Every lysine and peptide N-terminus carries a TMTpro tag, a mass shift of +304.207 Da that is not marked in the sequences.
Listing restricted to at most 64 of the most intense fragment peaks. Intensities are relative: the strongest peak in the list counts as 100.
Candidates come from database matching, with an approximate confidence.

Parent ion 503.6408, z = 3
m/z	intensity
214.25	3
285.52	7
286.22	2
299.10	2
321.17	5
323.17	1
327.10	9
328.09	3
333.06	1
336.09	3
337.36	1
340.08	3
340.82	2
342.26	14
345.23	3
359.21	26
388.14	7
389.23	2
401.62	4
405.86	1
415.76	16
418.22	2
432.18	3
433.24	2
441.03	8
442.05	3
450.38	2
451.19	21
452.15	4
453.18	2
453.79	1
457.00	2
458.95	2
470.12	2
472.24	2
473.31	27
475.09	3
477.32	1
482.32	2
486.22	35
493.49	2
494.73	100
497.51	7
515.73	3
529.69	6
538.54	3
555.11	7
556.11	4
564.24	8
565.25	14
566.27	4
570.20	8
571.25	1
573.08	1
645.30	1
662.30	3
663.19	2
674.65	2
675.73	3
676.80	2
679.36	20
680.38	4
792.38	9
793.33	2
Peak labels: y1 at 451.19; y2 at 564.24; y3 at 679.36; y4 at 792.38; b2 at 570.20; b3 2+ at 359.21; b4 2+ at 415.76; b5 2+ at 473.31; y3-NH3 at 662.30; y1 13C at 452.15; b2 13C at 571.25; y3 13C at 680.38; y4 13C at 793.33
Likeliest peptide: QHFIDIK, probability 99%
Modified residues: only the fixed ones
Monoisotopic mass: 1507.9008 Da
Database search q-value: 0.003
Source protein: Protein ERGIC-53 (LMAN1, P49257)
Neutral mass: 1507.901 Da
Specificity: one end was not made by the enzyme
Order not fixed by the main ion series: Q1-H2

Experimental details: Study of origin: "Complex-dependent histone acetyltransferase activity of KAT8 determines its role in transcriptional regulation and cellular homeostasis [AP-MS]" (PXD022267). Derived from Homo sapiens. Experimental condition: strain: THP-1; material: cells, anti-FLAG immunoprecipitate; treatment: anti-FLAG pull-down; mixed bait: parental, FLAG-KANSL2, FLAG-KANSL3, FLAG-KAT8. Cleavage enzyme: trypsin. Acquisition: CID on Orbitrap Fusion Lumos. Fragments were measured at unit resolution, so match them within 0.5 m/z.